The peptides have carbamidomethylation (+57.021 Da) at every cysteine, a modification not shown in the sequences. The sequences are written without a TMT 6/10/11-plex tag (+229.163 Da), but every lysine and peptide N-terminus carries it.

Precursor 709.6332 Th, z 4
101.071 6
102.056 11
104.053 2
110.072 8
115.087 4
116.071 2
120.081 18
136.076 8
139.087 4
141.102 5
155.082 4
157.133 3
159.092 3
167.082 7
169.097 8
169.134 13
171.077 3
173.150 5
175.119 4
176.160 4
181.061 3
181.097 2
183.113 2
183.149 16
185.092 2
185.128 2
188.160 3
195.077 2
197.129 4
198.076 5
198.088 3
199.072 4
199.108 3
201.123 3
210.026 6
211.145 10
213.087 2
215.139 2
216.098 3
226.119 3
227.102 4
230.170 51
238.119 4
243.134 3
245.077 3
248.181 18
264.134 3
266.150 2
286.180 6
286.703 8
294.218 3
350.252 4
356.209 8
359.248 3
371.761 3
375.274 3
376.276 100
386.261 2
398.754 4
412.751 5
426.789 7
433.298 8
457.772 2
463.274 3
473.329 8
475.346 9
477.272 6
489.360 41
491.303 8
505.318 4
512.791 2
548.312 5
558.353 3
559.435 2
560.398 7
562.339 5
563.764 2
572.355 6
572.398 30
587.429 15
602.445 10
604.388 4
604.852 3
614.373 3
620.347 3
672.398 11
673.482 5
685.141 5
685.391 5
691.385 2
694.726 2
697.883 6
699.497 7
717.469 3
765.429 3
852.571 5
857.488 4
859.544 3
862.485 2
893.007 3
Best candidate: GQRAS[Phospho]LEAAIADAEQRGELAIK
Reliability: 99%
Formula: C112[13C]8H206N33[15N]2O41P; Intensity explained: 43%; Bonds covered: 12 of 21; Protein's organism: Homo sapiens; Residues the ladder does not order: G1-R3, A4-E7, A11-D12, A13-E14, Q15-R16, G17-E18
Peak identities: 101.07 -> imm. Q, 102.06 -> imm. E, 230.17 -> intact tag, 286.18 -> b3 2+, 356.21 -> b5-H3PO4 2+, 359.25 -> y1-NH3, 376.28 -> y1, 412.75 -> b6-H3PO4 2+, 477.27 -> b7-H3PO4 2+, 489.36 -> y2, 512.79 -> b8-H3PO4 2+, 548.31 -> y13 3+, 560.40 -> y3, 572.36 -> y8 2+, 604.85 -> b10-H3PO4 2+, 672.40 -> y10 2+, 673.48 -> y4, 685.14 -> p-H3PO4 4+, 685.39 -> p-H3PO4 4+ M+1, 697.88 -> b12-H3PO4 2+, 765.43 -> y12 2+, 857.49 -> y14 2+, 859.54 -> y6, 893.01 -> y15 2+

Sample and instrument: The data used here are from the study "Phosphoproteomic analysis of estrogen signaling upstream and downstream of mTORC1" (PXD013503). The material is from Homo sapiens. Recorded for this sample: strain: MCF-7; material: cells; mixed conditions: estrogen; estrogen plus rapamycin. Spectra were acquired on Q Exactive.